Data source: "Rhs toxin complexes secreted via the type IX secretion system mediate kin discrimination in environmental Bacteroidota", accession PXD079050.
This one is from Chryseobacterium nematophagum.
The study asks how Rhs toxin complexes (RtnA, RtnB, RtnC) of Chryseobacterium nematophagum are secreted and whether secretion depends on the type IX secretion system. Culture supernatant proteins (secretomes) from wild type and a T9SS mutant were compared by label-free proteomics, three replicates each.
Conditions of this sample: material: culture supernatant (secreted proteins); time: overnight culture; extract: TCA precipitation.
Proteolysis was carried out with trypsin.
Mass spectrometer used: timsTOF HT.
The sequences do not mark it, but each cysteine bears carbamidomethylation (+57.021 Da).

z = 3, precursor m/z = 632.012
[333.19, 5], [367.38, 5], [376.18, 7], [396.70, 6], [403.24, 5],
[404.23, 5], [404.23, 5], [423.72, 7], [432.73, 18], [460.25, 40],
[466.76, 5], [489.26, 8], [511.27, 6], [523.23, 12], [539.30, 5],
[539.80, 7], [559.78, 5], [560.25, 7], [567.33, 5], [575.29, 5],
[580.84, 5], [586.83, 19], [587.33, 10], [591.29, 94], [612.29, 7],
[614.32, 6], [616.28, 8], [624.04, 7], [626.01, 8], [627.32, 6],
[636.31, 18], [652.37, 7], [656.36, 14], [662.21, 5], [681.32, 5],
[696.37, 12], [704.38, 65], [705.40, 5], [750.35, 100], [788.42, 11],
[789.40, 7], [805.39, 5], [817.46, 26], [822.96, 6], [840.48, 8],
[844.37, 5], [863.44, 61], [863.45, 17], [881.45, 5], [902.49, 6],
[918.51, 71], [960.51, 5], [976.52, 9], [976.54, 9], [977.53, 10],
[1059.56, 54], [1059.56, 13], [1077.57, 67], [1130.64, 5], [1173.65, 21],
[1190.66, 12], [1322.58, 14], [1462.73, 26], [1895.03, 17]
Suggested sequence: AAAHGDINLITLLMGAQGK
Confidence: very high
Not ruled out: none
Modified residues: none | Chemical formula: C82H140N24O25S | Monoisotopic mass: 1893.0142 Da | Explained intensity: 67%
Peak annotations: y4 = 403.24 | b9-NH3^2+ = 423.72 | y5 = 460.25 | b6 = 523.23 | b12-H2O^2+ = 586.83 | y6 = 591.29 | precursor-H2O^3+ = 626.01 | b7 = 636.31 | b13^2+ = 652.37 | y7 = 704.38 | b8 = 750.35 | y8 = 817.46 | b9 = 863.44 | y9 = 918.51 | b10 = 976.52 | b10 isotope = 977.53 | b11-H2O = 1059.56 | b11 = 1077.57 | b12-NH3 = 1173.65 | b12 = 1190.66